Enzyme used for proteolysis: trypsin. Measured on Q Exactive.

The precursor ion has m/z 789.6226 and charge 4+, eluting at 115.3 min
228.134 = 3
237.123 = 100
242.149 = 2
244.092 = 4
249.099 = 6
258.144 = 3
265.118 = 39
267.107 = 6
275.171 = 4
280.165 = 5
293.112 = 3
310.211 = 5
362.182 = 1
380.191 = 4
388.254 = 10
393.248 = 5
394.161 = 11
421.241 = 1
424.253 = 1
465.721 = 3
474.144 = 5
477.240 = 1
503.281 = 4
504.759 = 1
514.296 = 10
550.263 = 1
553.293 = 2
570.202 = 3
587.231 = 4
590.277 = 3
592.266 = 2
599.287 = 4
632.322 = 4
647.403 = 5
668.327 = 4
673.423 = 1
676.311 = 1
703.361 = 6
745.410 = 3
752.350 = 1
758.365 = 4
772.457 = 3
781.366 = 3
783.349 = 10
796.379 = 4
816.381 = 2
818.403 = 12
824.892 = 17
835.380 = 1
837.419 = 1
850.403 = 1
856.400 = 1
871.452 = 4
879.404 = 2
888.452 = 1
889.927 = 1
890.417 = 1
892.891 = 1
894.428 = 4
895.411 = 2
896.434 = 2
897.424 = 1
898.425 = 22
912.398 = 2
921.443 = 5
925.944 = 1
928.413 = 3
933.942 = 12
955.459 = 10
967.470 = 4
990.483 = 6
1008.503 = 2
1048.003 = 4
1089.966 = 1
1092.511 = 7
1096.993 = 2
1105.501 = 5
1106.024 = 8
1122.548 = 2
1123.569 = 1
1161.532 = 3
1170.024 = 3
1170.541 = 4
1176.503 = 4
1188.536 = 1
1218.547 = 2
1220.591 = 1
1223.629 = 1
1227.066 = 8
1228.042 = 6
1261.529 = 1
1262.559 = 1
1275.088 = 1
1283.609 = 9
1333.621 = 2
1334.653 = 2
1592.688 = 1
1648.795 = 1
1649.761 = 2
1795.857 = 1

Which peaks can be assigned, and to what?
275.17 y2 +QK, 388.25 y3 +L, 503.28 y4 +D, 632.32 y5 +E, 818.40 y6 +W, 955.46 y7 +H, 1092.51 y8 +H, 1334.65 y10 +NK, 796.38 y13^2 +GEA, 1648.80 y14 +G, 824.89 y14^2, 550.26 y14^3, 1795.86 y15 +F, 898.43 y15^2, 599.29 y15^3, 933.94 y16^2 +A, 990.48 y17^2 +L, 1048.00 y18^2 +D, 1105.50 y19^2 +D, 1170.02 y20^2 +E, 1227.07 y21^2 +N, 1283.61 y22^2 +L, 921.44 y24^3 +PV, 265.12 b2 +TY, 394.16 b3 +E, 590.28 b5 +PV, 703.36 b6 +L, 1176.50 b10, 1262.56 b22^2, 258.14 y2-17, 816.38 y14-17^2, 889.93 y15-17^2, 1096.99 y19-17^2, 1161.53 y20-17^2, 1218.55 y21-17^2, 1275.09 y22-17^2, 237.12 a2, 228.13 internal-LN, 242.15 internal-LQ, 244.09 internal-NE, 293.11 internal-YE, 310.21 internal-PVL, 424.25 internal-PVLN, 474.14 internal-NEDD, 553.29 internal-PVLNE, 668.33 internal-PVLNED

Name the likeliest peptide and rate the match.
TYEPVLNEDDLAFGGEANKHHWEDLQK, probability 99%

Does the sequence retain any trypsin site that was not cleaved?
n = 1; after K19.

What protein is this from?
26S proteasome regulatory subunit RPN5 (RPN5, Q12250), residues 317 to 343.